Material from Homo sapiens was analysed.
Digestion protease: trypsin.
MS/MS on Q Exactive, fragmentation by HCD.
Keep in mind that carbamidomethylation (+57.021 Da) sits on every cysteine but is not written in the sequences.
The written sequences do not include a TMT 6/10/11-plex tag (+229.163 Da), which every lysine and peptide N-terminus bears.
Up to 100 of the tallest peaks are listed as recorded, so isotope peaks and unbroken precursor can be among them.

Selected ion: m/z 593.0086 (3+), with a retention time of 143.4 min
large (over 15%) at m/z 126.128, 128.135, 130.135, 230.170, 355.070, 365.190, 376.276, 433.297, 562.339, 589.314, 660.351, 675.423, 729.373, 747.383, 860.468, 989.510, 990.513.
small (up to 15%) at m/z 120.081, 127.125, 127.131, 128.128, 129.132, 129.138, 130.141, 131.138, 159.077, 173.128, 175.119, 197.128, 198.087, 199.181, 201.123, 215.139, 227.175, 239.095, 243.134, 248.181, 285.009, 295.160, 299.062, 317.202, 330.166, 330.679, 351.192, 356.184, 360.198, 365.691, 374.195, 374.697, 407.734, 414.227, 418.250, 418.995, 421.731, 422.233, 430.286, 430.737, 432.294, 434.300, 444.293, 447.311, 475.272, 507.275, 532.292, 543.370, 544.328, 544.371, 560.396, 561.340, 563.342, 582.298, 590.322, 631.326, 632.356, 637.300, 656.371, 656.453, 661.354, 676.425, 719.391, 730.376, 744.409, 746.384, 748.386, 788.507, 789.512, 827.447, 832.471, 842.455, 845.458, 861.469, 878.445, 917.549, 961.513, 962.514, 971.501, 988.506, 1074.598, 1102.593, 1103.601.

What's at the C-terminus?
Lysine [K].

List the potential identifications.
#1 STGGGASLELLEGK	firm, 99%

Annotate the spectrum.
y2 433.30
y3 562.34
b7 747.38
b9 989.51
b7-H2O 729.37
reporter 128.14
y4 675.42
reporter 126.13
b6 660.35
cleaved tag 230.17
y1 376.28
b5 589.31
reporter 130.14
b8 860.47
b9 isotope 990.51
int LE 243.13
b7 isotope 748.39
y3 isotope 563.34
y2 isotope 434.30
b7-H2O isotope 730.38
y3-H2O 544.33
y5 788.51
b4 532.29
b10 1102.59
a6 632.36
a9 961.51
a7 719.39
reporter 127.13
y4 isotope 676.43
b1 317.20
reporter 131.14
int LE-CO 215.14
int SL-CO 173.13
b8 isotope 861.47
reporter 130.14
reporter 129.13
int LL-CO 199.18
b3 475.27
a8 832.47
int SL 201.12
b6 isotope 661.35
b8-H2O 842.46
reporter 127.13
y6 917.55
reporter 129.14
reporter 128.13
int SLE 330.17
b10 isotope 1103.60
int LL 227.18
a9 isotope 962.51
b2 418.25
y5 isotope 789.51
a10 1074.60
b9-H2O 971.50
b5 isotope 590.32
int TG 159.08

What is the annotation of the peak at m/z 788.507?
m/z 788.507 = y5; the last 5 residues (LLEGK), charge 1+.

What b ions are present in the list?
b1, b2, b3, b4, b5, b6, b7, b8, b9 and b10.

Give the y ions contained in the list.
y1, y2, y3, y4, y5 and y6.